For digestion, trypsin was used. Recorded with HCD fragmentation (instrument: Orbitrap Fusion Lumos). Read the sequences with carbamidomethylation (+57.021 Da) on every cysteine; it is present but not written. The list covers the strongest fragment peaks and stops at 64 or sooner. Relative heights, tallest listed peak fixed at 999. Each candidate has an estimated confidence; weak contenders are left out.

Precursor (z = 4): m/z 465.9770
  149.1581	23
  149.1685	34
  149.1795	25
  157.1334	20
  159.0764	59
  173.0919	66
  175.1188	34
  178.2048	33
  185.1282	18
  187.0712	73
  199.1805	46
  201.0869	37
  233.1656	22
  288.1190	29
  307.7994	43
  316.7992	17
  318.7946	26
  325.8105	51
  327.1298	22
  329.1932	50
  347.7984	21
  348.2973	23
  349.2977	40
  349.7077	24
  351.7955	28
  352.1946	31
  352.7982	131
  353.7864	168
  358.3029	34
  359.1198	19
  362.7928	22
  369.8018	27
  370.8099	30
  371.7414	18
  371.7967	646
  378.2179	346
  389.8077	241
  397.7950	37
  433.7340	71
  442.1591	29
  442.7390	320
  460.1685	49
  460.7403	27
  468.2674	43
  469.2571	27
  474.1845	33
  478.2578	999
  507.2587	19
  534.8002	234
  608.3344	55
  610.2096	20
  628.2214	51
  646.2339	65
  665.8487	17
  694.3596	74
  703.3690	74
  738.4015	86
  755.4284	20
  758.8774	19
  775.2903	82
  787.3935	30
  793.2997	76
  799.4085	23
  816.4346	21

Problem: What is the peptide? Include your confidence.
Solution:
1. ADTGEGDFLAEGGGVRGPR 99%

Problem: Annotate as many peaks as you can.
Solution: 157.1334: int(LA-CO) | 159.0764: a2 | 173.0919: int(AE-CO) | 175.1188: y1 | 185.1282: int(LA) | 187.0712: b2 | 201.0869: int(AE) | 288.1190: b3 | 327.1298: b4-H2O | 329.1932: y3 | 349.7077: y7++ | 359.1198: int(GEGD) | 378.2179: y8++ | 433.7340: y9-H2O++ | 442.7390: y9++ | 468.2674: y4-NH3 | 469.2571: y10-H2O++ | 474.1845: b5 | 478.2578: y10++ | 534.8002: y11++ | 608.3344: y12++ | 628.2214: b7-H2O | 646.2339: b7 | 665.8487: y13++ | 694.3596: y14++ | 738.4015: y8-NH3 | 755.4284: y8 | 758.8774: y15++ | 775.2903: b8-H2O | 787.3935: y16++ | 793.2997: b8

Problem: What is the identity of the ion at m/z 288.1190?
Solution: Peak m/z 288.1190 -> b3: the first 3 residues (ADT), charge 1+.